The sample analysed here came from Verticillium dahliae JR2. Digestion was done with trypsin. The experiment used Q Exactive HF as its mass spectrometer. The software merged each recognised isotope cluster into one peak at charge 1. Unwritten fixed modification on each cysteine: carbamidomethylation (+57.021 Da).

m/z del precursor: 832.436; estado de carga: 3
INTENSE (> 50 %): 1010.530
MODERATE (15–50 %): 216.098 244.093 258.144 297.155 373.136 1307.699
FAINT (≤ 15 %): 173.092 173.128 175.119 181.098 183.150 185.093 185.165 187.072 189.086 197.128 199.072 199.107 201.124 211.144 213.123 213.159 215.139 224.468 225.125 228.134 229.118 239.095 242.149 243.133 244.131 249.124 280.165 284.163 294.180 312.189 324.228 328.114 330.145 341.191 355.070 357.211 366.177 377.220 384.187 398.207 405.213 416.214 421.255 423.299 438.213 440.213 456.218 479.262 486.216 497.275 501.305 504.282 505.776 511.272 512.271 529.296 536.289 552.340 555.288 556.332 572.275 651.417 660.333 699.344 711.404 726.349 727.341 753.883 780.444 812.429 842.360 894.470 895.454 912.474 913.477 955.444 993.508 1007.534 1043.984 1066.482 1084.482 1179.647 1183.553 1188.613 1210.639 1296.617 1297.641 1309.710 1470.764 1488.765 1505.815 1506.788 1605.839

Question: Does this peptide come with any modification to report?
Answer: No, none to report.

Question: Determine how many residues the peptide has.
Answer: The peptide is 22 residues long.

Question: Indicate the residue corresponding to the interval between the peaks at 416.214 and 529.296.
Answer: The gap is 113.082, which matches leucine or isoleucine (L/I), residue mass 113.084.

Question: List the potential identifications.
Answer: TSLNLPAQSLYPSIPTLYDVFR
Confidence: 90%

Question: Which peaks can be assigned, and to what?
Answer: [(175.12, "y1"), (189.09, "b2"), (284.16, "b3-H2O"), (294.18, "internal IPT-H2O"), (297.16, "internal PAQ"), (312.19, "internal IPT"), (384.19, "internal PAQS"), (398.21, "b4-H2O"), (416.21, "b4"), (421.26, "y3"), (497.28, "internal PAQSL"), (501.31, "a5"), (505.78, "y8++"), (512.27, "b5-NH3"), (529.30, "b5"), (536.29, "y4"), (660.33, "internal PAQSLY"), (699.34, "y5"), (812.43, "y6"), (894.47, "b9-H2O"), (895.45, "b9-NH3"), (912.47, "b9"), (913.48, "y7"), (993.51, "y8-NH3"), (1010.53, "y8"), (1188.61, "b11"), (1210.64, "y10"), (1307.70, "y11"), (1470.76, "y12")]

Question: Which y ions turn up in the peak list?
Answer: y1, y3, y4, y5, y6, y7, y8, y10, y11 and y12.